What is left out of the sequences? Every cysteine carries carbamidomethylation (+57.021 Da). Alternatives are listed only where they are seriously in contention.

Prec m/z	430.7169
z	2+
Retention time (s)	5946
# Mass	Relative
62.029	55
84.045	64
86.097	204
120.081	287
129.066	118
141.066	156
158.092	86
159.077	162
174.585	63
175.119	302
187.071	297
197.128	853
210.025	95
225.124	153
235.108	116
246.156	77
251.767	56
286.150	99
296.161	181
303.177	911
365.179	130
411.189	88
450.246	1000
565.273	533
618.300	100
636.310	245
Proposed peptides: {"[-17.0265]-QIADFGAR": "99%"}
PTMs: cyclisation to pyroglutamate on the N-terminus | Formula: C38H57N11O12 | Calculated monoisotopic mass: 859.4188 Da | Precursor error: +0.5 ppm | Share of listed intensity explained: 90% | Bonds covered: 6 of 7 | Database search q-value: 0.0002 | Neutral mass: 859.419 Da | Residues whose order the peaks leave open: Q1-I2
Peak identities:
mz,ion
175.119,y1+
246.156,y2+
303.177,y3+
450.246,y4+
565.273,y5+
636.310,y6+
225.124,b2+
296.161,b3+
411.189,b4+
158.092,y1-NH3+
286.150,y3-NH3+
618.300,y6-H2O+
84.045,a1+
197.128,a2+
129.066,internal-GA
159.077,internal-AD-CO
187.071,internal-AD
86.097,imm. L/I
120.081,imm. F

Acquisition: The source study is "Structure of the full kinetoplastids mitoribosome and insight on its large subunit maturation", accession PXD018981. Organisms in this study: Leishmania tarentolae and Trypanosoma cruzi cruzi. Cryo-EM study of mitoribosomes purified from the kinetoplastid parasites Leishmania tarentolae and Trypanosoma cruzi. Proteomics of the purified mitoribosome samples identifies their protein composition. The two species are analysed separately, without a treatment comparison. Cleavage enzyme: trypsin. These spectra were measured on Q Exactive.